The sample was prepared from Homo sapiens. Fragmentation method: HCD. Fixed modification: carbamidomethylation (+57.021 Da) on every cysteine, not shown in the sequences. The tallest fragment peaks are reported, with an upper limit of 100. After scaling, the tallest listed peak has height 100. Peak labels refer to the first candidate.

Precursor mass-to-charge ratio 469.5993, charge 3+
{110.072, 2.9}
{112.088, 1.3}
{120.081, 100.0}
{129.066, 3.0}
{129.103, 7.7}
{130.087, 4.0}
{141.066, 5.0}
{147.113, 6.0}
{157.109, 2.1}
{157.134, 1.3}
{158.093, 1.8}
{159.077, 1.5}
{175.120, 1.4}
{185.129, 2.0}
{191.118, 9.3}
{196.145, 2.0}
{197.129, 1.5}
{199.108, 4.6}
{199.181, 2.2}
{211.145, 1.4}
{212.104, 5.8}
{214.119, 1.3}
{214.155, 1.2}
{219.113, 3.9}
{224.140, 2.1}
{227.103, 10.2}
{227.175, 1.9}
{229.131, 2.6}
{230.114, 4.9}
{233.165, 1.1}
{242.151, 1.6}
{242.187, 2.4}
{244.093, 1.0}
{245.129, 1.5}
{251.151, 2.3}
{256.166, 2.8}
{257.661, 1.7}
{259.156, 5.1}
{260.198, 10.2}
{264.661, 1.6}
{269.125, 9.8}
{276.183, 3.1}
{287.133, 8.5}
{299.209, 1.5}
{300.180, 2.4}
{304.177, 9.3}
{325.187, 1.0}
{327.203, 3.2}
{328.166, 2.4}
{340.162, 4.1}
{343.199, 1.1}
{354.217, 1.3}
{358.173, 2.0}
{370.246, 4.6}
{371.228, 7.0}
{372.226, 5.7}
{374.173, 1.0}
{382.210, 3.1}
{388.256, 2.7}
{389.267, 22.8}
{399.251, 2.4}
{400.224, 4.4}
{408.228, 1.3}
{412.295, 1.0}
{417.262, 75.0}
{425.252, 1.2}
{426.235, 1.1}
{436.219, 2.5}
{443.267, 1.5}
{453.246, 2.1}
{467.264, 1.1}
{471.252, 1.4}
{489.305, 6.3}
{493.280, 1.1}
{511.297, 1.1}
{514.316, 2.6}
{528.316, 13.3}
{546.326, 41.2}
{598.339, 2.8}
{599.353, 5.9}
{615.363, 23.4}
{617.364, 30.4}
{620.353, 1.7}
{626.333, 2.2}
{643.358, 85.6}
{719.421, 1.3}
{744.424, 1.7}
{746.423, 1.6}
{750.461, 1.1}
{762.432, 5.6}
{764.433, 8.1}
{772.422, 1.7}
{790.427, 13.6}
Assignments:
immonium F: 120.081
b5: 643.358
b3: 417.262
y5: 546.326
y6: 617.364
a5: 615.363
a3: 389.267
b6: 790.427
y5-H2O: 528.316
y2: 260.198
internal PE: 227.103
b2: 304.177
internal FA-CO: 191.118
y7: 764.433
y1-H2O: 129.103
y3-NH3: 371.228
y4: 489.305
y1: 147.113
y6-H2O: 599.353
internal TQ-H2O: 212.104
a6: 762.432
internal GT-H2O: 141.066
internal TQ: 230.114
internal PE-CO: 199.108
y3-H2O: 370.246
internal GTQL: 400.224
y1-NH3: 130.087
internal FA: 219.113
a2: 276.183
internal AG: 129.066
y3: 388.256
b4: 514.316
y6-H2O^2: 300.180
b3-H2O: 399.251
y2-H2O: 242.187
b5-NH3: 626.333
internal AGTQ: 358.173
b6-H2O: 772.422
b4^2: 257.661
internal QL: 242.151
y5-H2O^2: 264.661
y7-H2O: 746.423
internal GT: 159.077
internal LP: 211.145
immonium R-NH3: 112.088
internal QL-CO: 214.155
internal TQL: 343.199
internal PEF: 374.173
internal TQL-H2O: 325.187
Putative peptide: RFLPEFAGTQLK [high, 99%]
Elemental formula: C66H103N17O17; Error: +3.0 ppm; Share of listed intensity explained: 85%; Bond coverage: 10 of 11; Species: Homo sapiens; Measured neutral mass: 1405.776 Da; Order taken from the database: R1-F2